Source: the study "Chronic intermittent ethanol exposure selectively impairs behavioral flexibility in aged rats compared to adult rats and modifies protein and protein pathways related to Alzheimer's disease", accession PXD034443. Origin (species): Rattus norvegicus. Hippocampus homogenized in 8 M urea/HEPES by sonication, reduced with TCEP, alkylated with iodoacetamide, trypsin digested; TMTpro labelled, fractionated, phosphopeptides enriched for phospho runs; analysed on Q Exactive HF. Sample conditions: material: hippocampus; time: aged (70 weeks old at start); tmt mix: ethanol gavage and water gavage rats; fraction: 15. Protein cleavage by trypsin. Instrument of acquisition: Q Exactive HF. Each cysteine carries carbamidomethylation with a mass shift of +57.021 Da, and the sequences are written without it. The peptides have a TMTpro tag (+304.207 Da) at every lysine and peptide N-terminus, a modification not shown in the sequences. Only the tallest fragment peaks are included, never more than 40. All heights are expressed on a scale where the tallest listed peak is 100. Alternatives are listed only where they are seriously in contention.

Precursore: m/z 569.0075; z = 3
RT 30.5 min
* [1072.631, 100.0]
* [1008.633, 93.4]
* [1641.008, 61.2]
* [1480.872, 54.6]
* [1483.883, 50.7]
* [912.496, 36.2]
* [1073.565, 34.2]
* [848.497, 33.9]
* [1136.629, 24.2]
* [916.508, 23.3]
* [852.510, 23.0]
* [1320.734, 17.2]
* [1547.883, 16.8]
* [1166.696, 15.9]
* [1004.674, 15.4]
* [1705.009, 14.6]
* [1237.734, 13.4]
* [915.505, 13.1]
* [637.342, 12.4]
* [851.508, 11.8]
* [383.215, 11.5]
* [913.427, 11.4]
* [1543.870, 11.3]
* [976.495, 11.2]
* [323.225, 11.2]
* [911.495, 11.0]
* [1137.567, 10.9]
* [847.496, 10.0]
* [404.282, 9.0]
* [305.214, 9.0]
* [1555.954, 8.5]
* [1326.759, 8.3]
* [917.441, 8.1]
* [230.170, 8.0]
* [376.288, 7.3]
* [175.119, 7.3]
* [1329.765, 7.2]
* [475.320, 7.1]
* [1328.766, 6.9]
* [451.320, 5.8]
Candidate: VAPKPPQM(ox)GR, fairly confident, 90%
Modified residues: oxidation on M8; Calculated monoisotopic mass: 1704.0002 Da; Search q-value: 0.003; Observed mass: 1704.001 Da
What each peak is: {"y1+": 175.12, "tag ion": 305.21, "a1+": 376.29, "b1+": 404.28, "b2+": 475.32, "y6-CH4SO+": 637.34, "b4+": 1004.67, "y8-CH4SO+": 1166.70, "y9-CH4SO+": 1237.73, "prec+": 1705.01}